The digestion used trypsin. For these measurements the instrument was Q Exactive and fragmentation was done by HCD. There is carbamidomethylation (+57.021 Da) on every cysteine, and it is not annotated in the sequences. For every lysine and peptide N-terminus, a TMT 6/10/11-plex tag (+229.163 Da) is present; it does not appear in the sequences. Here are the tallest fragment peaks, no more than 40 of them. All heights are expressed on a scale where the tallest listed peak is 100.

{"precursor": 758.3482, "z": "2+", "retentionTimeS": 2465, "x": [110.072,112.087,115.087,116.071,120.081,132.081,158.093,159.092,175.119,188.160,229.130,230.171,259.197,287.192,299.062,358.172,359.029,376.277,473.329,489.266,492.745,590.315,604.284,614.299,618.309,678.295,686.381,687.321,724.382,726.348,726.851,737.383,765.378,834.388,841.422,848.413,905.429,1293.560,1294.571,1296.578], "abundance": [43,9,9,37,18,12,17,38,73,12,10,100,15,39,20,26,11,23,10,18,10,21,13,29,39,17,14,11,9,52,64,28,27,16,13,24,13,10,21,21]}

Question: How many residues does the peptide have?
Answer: 9 residues long.

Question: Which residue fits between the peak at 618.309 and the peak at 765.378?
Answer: Difference 147.069, in line with phenylalanine (F) (residue mass 147.068).

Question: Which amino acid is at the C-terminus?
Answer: Residue: arginine (R).

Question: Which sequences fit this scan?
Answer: GW[Oxidation]EFM[Oxidation]WNER (fairly high, 90%)

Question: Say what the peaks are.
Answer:
- cleaved tag, 230.171
- y1, 175.119
- precursor-CH4SO 2+ M+1, 726.851
- precursor-CH4SO 2+, 726.348
- b3, 618.309
- b1, 287.192
- W immonium, 159.092
- a4, 737.383
- b4, 765.378
- b5-CH4SO, 848.413
- a3, 590.315
- b2, 489.266
- F immonium, 120.081
- y1-NH3, 158.093
- y6-CH4SO, 834.388
- a1, 259.197
- y4, 604.284
- y5-CH4SO, 687.321
- R-NH3 immonium, 112.087

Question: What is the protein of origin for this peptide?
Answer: Creatine kinase S-type, mitochondrial (Ckmt2, Q6P8J7), residues 302 to 310 (other genes whose proteins hold it: 1).

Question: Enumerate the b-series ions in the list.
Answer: b1, b2, b3 and b4.

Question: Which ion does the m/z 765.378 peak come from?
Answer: Identity of m/z 765.378: b4 - the first 4 residues (GWEF), charge 1+.